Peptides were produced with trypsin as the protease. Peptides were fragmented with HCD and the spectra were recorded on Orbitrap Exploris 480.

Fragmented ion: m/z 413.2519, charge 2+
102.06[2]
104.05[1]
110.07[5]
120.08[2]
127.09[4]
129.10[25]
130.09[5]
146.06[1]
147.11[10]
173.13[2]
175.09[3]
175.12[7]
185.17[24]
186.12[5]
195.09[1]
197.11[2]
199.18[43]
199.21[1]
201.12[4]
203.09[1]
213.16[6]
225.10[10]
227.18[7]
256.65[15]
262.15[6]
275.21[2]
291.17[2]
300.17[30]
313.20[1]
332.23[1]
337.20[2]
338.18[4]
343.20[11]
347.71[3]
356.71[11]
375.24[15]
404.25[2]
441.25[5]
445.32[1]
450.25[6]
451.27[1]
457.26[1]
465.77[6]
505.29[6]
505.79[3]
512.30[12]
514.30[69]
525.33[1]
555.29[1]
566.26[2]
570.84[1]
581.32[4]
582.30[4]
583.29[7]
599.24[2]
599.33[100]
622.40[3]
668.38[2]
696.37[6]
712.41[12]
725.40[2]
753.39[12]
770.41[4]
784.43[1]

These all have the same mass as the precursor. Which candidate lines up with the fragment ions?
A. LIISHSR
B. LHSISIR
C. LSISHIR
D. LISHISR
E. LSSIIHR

D. Per candidate, the matched b and y ions number 7 for A, 6 for B, 6 for C, 11 for D and 4 for E.

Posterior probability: 0.99
Matched peaks:
| m/z | ion |
|---|---|
| 110.07 | Imm-H |
| 173.13 | IS-CO internal |
| 175.12 | y(1) |
| 197.11 | SH-CO internal |
| 199.18 | a(2) |
| 201.12 | IS internal |
| 225.10 | SH internal |
| 227.18 | b(2) |
| 256.65 | y(4) 2+ |
| 262.15 | y(2) |
| 291.17 | y(5)-H2O 2+ |
| 300.17 | y(5) 2+ |
| 338.18 | ISH internal |
| 347.71 | y(6)-H2O 2+ |
| 356.71 | y(6) 2+ |
| 375.24 | y(3) |
| 404.25 | prec-H2O 2+ |
| 451.27 | b(4) |
| 512.30 | y(4) |
| 581.32 | y(5)-H2O |
| 582.30 | y(5)-NH3 |
| 599.33 | y(5) |
| 712.41 | y(6) |